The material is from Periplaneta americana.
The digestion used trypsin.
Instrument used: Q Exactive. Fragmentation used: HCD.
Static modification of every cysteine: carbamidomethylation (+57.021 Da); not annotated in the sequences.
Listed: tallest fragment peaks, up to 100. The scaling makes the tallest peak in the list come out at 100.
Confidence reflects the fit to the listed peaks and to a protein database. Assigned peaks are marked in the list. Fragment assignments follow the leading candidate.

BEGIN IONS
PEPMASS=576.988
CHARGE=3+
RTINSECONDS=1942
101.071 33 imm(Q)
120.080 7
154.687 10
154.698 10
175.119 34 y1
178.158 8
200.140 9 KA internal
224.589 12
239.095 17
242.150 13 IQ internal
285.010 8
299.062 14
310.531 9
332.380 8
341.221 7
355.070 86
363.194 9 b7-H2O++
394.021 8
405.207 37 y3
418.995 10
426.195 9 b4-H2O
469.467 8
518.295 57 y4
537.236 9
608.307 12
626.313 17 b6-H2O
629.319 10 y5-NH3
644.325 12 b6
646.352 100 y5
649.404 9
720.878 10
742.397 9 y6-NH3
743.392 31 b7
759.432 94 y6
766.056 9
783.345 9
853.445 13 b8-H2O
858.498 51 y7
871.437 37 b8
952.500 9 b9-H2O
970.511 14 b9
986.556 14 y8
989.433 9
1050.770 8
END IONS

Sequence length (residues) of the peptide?
Peptide length = 15 residues.

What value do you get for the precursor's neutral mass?
From (m/z − 1.00728) × 3 we get 1727.942 Da.

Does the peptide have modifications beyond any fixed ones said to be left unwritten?
No reportable modification.

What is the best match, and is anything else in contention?
EKADLSVQVIQLTER
Confidence in the match: very strong

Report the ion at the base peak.
It is y5 at m/z 646.352: the last 5 residues (QLTER), charge 1+.

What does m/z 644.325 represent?
m/z 644.325 = b6; the first 6 residues (EKADLS), charge 1+.

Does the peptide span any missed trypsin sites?
missed=1; after K2.